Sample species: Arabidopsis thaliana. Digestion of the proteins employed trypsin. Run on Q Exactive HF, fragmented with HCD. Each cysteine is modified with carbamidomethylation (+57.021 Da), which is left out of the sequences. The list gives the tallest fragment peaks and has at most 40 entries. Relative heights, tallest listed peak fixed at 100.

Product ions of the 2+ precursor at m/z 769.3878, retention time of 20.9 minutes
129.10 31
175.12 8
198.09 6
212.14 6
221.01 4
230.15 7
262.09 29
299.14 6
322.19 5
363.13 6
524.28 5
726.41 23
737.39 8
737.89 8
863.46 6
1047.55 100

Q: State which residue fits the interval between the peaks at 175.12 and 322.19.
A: The gap comes to 147.07. The residue that fits is phenylalanine (F), residue mass 147.07.

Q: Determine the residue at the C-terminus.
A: Arginine [R].

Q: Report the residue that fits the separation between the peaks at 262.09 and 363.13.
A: The spacing of 101.04 matches threonine (T), whose residue mass is 101.05.

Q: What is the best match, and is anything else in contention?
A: M[+15.9949]NTKPSHGPIHFR
Probability: 0.99

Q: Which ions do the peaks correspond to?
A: {"y1": 175.12, "b2-CH4SO": 198.09, "TK-H2O internal": 212.14, "TK internal": 230.15, "b2": 262.09, "b3-CH4SO": 299.14, "y2": 322.19, "b3": 363.13, "y9++": 524.28, "y6": 726.41, "parent-CH4SO++": 737.39, "parent-CH4SO++ isotope": 737.89, "y9": 1047.55}

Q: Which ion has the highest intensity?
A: m/z 1047.55: y9, the last 9 residues (PSHGPIHFR), charge 1+.